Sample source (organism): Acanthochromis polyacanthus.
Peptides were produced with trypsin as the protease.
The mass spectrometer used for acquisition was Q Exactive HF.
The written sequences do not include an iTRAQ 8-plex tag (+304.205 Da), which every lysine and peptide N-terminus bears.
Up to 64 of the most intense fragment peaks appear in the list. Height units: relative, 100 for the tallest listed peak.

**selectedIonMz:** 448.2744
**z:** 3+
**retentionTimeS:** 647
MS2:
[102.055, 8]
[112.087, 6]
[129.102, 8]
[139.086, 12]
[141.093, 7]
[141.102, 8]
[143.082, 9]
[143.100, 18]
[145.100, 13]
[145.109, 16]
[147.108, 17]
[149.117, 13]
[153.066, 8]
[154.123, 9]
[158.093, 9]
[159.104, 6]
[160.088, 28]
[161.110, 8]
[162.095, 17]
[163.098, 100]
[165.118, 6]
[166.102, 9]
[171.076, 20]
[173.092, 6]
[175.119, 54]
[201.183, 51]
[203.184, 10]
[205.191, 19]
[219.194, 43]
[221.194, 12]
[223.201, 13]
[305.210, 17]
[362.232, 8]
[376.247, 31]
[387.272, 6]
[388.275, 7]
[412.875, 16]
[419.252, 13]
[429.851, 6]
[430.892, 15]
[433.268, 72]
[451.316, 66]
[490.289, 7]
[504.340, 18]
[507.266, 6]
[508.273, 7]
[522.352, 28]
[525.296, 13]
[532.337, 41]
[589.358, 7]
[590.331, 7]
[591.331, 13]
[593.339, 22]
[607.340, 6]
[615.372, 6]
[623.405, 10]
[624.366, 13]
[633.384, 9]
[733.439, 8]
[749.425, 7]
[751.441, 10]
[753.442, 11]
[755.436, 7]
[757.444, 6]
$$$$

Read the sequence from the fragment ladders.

In neutral form, the 3+ precursor at m/z 448.2744 has a mass of 1341.801 Da.

y-ion ladder, read starting at the C-terminus, from H2O plus a proton (19.018):
y1 451.316: +432.298 = K(+304.21)
y2 522.352: +71.036 = A
y3 623.405: +101.053 = T
From the final y ion to the full peptide (MH+): 719.40 = unidentified residues

b ladder from the N-terminus, baseline proton = 1.007:
b1 376.247: +375.240 = A with the terminal +304.21
b2 433.268: +57.021 = G
b3 532.337: +99.069 = V
b4 633.384: +101.047 = T

Between the cleavages of b 633.384 and y 623.405, by the precursor mass: 87.03 = S

We match the spectrum to AGVTSTAK, calculated mass 1341.808 Da.

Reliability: 99%
Ion assignments: 305.210 -> cleaved tag, 376.247 -> b1, 433.268 -> b2, 451.316 -> y1, 504.340 -> a3, 522.352 -> y2, 532.337 -> b3, 615.372 -> b4-H2O, 623.405 -> y3, 633.384 -> b4